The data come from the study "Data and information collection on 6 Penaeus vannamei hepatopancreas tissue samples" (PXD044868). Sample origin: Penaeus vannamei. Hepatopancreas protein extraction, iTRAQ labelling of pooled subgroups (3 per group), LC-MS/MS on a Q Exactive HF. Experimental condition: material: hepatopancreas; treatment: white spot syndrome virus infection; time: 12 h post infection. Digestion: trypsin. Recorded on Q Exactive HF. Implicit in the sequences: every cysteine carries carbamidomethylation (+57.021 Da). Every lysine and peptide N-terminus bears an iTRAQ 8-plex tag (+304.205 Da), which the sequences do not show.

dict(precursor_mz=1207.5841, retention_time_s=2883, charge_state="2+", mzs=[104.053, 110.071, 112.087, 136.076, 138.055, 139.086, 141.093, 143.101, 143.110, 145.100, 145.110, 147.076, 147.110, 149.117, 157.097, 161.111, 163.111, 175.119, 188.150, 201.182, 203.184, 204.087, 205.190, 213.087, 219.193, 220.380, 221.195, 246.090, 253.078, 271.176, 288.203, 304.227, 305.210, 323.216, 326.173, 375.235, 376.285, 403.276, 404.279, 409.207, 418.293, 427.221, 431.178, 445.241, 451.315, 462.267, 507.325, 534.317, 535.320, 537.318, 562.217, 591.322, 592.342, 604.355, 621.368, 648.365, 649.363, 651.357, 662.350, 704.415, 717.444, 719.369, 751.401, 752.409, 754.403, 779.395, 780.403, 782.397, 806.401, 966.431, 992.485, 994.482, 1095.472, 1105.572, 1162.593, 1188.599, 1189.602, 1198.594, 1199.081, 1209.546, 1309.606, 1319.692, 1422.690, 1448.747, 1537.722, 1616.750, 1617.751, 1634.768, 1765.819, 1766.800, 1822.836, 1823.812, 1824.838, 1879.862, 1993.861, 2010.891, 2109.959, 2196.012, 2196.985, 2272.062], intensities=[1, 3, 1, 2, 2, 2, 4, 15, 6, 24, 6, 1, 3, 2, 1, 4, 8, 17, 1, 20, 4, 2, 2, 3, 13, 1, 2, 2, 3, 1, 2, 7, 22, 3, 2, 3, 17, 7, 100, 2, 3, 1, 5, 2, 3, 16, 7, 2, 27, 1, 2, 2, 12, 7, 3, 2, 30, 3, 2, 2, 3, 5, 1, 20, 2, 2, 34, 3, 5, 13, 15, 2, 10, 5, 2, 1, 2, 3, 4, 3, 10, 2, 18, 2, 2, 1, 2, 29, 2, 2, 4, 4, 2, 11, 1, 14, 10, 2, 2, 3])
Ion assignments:
- y1, 175.119
- y2, 288.203
- y3, 375.235
- y4, 462.267
- y6, 662.350
- y7, 719.369
- y8, 806.401
- y9, 966.431
- y10, 1095.472
- y12, 1309.606
- y13, 1422.690
- y14, 1537.722
- y15, 1634.768
- y16, 1765.819
- y17, 1822.836
- y18, 1879.862
- y19, 2010.891
- b1, 404.279
- b2, 535.320
- b3, 592.342
- b4, 649.363
- b5, 780.403
- b7, 992.485
- b8, 1105.572
- b10, 1319.692
- b11, 1448.747
- y2-NH3, 271.176
- y4-NH3, 445.241
- y15-H2O, 1616.750
- y15-NH3, 1617.751
- y19-NH3, 1993.861
- b9-H2O, 1188.599
- a1, 376.285
- a2, 507.325
- a4, 621.368
- a5, 752.409
- parent-H2O²⁺, 1198.594
- parent-NH3²⁺, 1199.081
- internal PD, 213.087
- internal MGG, 246.090
- internal PDI, 326.173
- internal PDIT, 427.221
- M immonium, 104.053
- R-NH3 immonium, 112.087
- intact tag, 305.210
- b9-H2O M+1, 1189.602
Peptide matches: {"VMGGMPDITIECSGAESSIR": "99%"}
PTMs: only the fixed ones; Calculated mass: 2413.1594 Da; From protein: Sorbitol dehydrogenase (C7M84_018759, A0A423SGQ4); Location: 235-254; Species: Penaeus vannamei; Stretches of unproven order: T9-I10, A15-E16